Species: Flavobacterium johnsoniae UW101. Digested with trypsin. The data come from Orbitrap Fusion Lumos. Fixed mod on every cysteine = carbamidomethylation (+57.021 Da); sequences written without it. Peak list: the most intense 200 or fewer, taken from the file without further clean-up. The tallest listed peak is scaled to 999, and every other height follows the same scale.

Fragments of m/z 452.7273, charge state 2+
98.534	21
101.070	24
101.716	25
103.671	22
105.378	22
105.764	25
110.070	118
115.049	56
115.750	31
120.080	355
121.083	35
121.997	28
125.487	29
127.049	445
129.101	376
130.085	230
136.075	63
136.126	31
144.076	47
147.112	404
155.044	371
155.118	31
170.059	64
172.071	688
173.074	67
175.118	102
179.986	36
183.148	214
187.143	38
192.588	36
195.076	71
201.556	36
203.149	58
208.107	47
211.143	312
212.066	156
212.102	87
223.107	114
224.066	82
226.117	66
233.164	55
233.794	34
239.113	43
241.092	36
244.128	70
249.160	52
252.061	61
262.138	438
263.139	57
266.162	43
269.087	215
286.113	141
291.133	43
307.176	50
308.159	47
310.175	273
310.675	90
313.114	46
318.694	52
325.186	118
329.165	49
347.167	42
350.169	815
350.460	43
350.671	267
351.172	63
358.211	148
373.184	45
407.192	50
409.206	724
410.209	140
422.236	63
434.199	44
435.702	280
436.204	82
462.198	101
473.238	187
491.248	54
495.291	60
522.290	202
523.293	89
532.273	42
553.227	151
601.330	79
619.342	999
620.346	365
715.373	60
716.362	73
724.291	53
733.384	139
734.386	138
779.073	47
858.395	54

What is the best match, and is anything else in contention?
GNNPLFDK
Certainty: firm, 99%

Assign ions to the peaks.
147.112 y_1, 262.138 y_2, 409.206 y_3, 522.290 y_4, 619.342 y_5, 310.175 y_5²⁺, 733.384 y_6, 172.071 b_2, 286.113 b_3, 129.101 y_1-H2O, 130.085 y_1-NH3, 244.128 y_2-H2O, 601.330 y_5-H2O, 715.373 y_6-H2O, 716.362 y_6-NH3, 155.044 b_2-NH3, 269.087 b_3-NH3, 144.076 a_2, 183.148 int. PL-CO, 211.143 int. PL, 212.102 int. NP, 325.186 int. NPL, 358.211 int. PLF, 473.238 int. PLFD, 120.080 Imm-F, 121.083 Imm-F+i, 173.074 b_2+i, 263.139 y_2+i, 310.675 y_5²⁺+i, 410.209 y_3+i, 523.293 y_4+i, 620.346 y_5+i

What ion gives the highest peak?
mz=619.342; ion=y_5; description=the last 5 residues (PLFDK), charge 1+

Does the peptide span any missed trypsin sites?
Zero missed sites.

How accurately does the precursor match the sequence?
Theoretical m/z 452.7298; mass error -5.5 ppm.